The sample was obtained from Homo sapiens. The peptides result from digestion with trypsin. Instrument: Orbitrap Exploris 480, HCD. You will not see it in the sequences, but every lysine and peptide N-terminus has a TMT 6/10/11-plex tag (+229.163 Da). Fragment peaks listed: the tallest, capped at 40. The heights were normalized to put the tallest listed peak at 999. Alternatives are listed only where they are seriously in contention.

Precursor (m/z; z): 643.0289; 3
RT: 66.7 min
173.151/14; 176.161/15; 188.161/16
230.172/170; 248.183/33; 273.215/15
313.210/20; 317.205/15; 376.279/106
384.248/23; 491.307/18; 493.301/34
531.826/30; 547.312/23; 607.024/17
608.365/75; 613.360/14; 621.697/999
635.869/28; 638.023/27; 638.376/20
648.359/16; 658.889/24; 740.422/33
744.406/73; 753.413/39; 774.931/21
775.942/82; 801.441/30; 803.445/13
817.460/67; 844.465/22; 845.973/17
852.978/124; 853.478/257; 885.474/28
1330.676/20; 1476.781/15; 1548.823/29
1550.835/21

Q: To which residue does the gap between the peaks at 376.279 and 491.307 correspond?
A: The step is 115.028; aspartate (D) has residue mass 115.027 and matches it.

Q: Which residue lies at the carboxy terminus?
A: The residue is lysine (K).

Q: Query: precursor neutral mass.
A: 1926.065 Da [(m/z − 1.00728) × 3].

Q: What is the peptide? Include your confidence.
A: M[+15.9949]AYTGKYFDK [0.99]

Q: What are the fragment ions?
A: 230.172 -> whole tag, 376.279 -> y(1)+, 384.248 -> b(2)-CH4SO+, 491.307 -> y(2)+, 547.312 -> b(3)-CH4SO+, 608.365 -> y(6)++, 621.697 -> parent-CH4SO+++, 638.376 -> y(3)+, 648.359 -> b(4)-CH4SO+, 658.889 -> y(7)++, 740.422 -> y(8)++, 775.942 -> y(9)++, 801.441 -> y(4)+

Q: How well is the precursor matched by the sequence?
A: The calculated m/z equals 643.0249; accordingly, the error equals +6.2 ppm.

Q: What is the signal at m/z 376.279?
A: Ion: y(1)+. m/z: 376.279. Corresponds to the last residue (K), charge 1+.

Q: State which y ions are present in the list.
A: y1, y2, y3, y4, y6, y7, y8 and y9.

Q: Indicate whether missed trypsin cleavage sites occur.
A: 1, after K6.